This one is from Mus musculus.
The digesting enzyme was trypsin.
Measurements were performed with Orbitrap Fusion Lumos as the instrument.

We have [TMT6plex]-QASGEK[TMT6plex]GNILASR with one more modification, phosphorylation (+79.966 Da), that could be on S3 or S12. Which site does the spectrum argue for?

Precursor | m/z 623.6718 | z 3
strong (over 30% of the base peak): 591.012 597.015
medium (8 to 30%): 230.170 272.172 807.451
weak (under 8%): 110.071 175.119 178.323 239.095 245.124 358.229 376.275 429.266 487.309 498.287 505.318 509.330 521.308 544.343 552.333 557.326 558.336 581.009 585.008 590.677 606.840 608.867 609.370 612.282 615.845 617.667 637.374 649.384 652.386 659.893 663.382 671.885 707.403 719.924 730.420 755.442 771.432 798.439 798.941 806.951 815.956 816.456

The modification is on S3: [TMT6plex]-QAS[Phospho]GEK[TMT6plex]GNILASR. Ion evidence (y8++ at 544.343, y9++ at 608.867 and y10++ at 637.374) fits S3, not S12.

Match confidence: almost certain
Annotation:
y1+ 175.119
y7+ 730.420
y8++ 544.343
y9++ 608.867
y10++ 637.374
b1+ 358.229
b2+ 429.266
y2-NH3+ 245.124
y11-H3PO4++ 671.885
y12-H3PO4++ 707.403
b3-H3PO4+ 498.287
b6-H3PO4++ 521.308
b8-H3PO4++ 606.840
b9-H3PO4++ 663.382
b10-H3PO4++ 719.924
b11-H3PO4++ 755.442
precursor-H3PO4+++ 591.012
precursor-H2O+++ 617.667
internal EK[TMT6plex] 487.309
cleaved tag 230.170